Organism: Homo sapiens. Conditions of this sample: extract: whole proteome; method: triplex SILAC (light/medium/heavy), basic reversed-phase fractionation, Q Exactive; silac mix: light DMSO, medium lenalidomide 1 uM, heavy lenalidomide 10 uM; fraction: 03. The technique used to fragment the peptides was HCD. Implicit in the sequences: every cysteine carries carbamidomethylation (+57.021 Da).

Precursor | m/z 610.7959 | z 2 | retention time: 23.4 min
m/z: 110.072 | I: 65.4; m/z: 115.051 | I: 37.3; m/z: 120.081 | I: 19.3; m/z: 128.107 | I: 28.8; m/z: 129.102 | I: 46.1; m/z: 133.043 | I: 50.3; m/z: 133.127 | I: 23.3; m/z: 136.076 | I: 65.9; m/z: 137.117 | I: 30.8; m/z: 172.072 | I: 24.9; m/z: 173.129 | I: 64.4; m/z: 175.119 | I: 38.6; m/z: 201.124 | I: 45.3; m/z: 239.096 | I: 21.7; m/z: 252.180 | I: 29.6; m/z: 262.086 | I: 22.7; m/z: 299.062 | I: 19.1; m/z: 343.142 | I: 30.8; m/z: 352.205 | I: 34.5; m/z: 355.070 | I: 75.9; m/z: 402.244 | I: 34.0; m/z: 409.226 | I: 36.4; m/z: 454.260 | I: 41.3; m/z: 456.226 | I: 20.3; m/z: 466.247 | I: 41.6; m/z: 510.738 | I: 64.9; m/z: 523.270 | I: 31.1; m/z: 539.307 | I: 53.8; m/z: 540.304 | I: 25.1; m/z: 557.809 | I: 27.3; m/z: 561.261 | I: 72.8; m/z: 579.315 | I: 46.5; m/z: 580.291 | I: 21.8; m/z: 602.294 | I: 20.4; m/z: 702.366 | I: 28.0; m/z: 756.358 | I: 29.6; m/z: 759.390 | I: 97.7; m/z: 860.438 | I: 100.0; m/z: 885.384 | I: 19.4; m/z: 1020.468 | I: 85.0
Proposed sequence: VTCTGYHQVR, high
Theoretical neutral mass: 1219.5768 Da
Precursor mass error: +0.4 ppm
Explained intensity: 55%
Protein: WD repeat-containing protein 74 (WDR74, Q6RFH5)
Protein's organism: Homo sapiens
Neutral mass: 1219.577 Da
Residues the ladder does not order: Q8-V9
Annotation:
m/z 110.07: imm H
m/z 133.04: imm C(cam)
m/z 136.08: imm Y
m/z 173.13: a2
m/z 175.12: y1
m/z 201.12: b2
m/z 262.09: int. TC
m/z 343.14: b3-H2O
m/z 402.24: y3
m/z 510.74: y8++
m/z 539.31: y4
m/z 561.26: y9++
m/z 702.37: y5
m/z 759.39: y6
m/z 860.44: y7
m/z 1020.47: y8